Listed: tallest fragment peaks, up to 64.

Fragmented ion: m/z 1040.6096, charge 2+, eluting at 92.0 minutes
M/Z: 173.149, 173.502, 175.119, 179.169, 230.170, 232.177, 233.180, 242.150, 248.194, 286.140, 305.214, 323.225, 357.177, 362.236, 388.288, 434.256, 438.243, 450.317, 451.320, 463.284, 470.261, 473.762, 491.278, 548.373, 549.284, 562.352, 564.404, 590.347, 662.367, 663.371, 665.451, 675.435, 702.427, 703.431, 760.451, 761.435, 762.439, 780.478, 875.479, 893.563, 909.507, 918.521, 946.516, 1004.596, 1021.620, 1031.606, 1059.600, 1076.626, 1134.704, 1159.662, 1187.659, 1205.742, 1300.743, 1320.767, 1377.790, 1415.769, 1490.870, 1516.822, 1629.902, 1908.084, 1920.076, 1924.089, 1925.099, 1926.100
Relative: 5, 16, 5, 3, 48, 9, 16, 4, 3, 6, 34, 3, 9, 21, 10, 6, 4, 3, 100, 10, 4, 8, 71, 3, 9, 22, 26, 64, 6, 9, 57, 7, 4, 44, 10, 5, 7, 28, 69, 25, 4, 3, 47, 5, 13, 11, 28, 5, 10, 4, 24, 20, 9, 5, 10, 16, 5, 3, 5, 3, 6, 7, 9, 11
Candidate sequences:
* [+304.2071]-GEVLGDALQLDTLK[+304.2071] (almost certain, 99%)
Precursor error: -1.3 ppm | Explained intensity: 78% | Backbone bonds with an ion: 13 of 13 | From protein: Nuclear mitotic apparatus protein 1 (Numa1, F1LW91) | Residues: 404-417 | Taxon: Rattus norvegicus
Fragment matches: y1 451.320 | b2 491.278 | b6 875.479 | b3 590.347 | y3 665.451 | b7 946.516 | b4 703.431 | intact tag 305.214 | b8 1059.600 | y4 780.478 | y2 564.404 | y5 893.563 | b9 1187.659 | a3 562.352 | b1 362.236 | y8 1205.742 | b11 1415.769 | y6 1021.620 | precursor-H2O++ 1031.606 | y7 1134.704 | b5 760.451 | a2 463.284 | y10 1377.790 | int. QLD 357.177 | b10 1300.743 | a4 675.435 | int. LGD 286.140 | y9 1320.767 | y6-NH3 1004.596 | b13 1629.902 | y11 1490.870 | a9 1159.662 | int. LQLD 470.261 | int. LQ 242.150 | b12 1516.822 | a7 918.521

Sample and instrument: Taxonomy: Rattus norvegicus. Sample conditions: material: whole brain. The protein sample was treated with trypsin for digestion. Instrument = Orbitrap Fusion; fragmentation = HCD.